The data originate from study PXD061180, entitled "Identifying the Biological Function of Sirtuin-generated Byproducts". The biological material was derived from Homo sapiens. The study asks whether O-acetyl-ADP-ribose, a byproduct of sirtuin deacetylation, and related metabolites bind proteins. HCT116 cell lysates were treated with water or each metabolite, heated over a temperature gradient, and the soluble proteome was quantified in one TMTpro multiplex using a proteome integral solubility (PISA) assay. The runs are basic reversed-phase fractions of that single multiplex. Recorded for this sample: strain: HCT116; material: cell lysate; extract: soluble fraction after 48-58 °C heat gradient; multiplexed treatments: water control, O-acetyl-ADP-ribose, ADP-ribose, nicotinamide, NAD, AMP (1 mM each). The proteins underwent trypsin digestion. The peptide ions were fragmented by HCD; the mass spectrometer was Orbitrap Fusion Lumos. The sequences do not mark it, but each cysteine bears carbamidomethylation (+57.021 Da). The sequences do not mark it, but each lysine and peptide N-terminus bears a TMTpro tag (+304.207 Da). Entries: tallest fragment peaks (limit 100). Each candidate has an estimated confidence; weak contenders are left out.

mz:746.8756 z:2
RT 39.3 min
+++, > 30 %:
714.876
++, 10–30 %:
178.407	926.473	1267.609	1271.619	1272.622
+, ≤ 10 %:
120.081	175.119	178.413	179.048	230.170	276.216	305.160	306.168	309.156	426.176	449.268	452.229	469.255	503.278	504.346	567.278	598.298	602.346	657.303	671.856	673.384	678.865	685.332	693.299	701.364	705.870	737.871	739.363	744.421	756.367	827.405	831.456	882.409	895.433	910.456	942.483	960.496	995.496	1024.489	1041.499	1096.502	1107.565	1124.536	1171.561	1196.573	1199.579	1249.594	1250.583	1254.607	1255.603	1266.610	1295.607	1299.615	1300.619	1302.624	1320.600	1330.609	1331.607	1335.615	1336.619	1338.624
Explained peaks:
* 120.081 = Imm-F
* 175.119 = y1
* 305.160 = y2-NH3
* 452.229 = y3-NH3
* 469.255 = y3
* 503.278 = b2-CH4SO
* 567.278 = b2
* 598.298 = y4
* 602.346 = b3-CH4SO
* 673.384 = b4-CH4SO
* 685.332 = y5
* 714.876 = prec-CH4SO 2+
* 737.871 = prec-H2O 2+
* 744.421 = b5-CH4SO
* 756.367 = y6
* 827.405 = y7
* 831.456 = b6-CH4SO
* 926.473 = y8
* 960.496 = b7-CH4SO
* 1024.489 = b7
* 1041.499 = y9
* 1107.565 = b8-CH4SO
* 1171.561 = b8
* 1300.619 = b9-H2O
Interpretation: M[+15.9949]DVAASEFFR
P(correct): 99%
Alternatives: none in contention
Molecular formula: C60[13C]7H102N14[15N]2O20S
Share of listed intensity explained: 51%
Backbone bonds with an ion: 9 of 9
Protein match: Alpha-enolase (ENO1, P06733)
Location: 244-253
Species: Homo sapiens
Specificity: one end was not made by the enzyme
Stretches of unproven order: none